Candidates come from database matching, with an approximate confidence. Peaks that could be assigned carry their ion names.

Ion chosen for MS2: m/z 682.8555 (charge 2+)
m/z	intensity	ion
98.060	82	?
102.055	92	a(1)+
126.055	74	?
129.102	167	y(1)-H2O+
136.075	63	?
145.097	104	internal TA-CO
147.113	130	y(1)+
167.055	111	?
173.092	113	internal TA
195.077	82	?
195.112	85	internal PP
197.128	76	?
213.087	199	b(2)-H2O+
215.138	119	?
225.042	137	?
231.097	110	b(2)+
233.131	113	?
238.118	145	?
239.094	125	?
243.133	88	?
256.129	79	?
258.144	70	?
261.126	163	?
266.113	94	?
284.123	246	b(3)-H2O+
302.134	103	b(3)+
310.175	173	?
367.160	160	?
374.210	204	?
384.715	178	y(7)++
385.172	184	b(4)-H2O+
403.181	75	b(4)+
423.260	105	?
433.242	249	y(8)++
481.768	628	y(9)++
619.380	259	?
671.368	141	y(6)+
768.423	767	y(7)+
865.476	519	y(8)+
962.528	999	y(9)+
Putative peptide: ETATPPPPQTPTK
ID confidence: 0.99
Mods: none
Formula: C60H97N15O21
Theoretical neutral mass: 1363.6983 Da
Precursor error: -1.4 ppm
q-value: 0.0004
Source protein: Eukaryotic translation initiation factor 4 gamma 1 (EIF4G1, A0A671XZG8)
Order taken from the database: E1-T2, P8-T12

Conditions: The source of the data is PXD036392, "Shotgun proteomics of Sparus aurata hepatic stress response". Organism: Sparus aurata. Sample details: material: liver; trial: net handling; time: 45 days. Protein cleavage by trypsin. These spectra were measured on Q Exactive.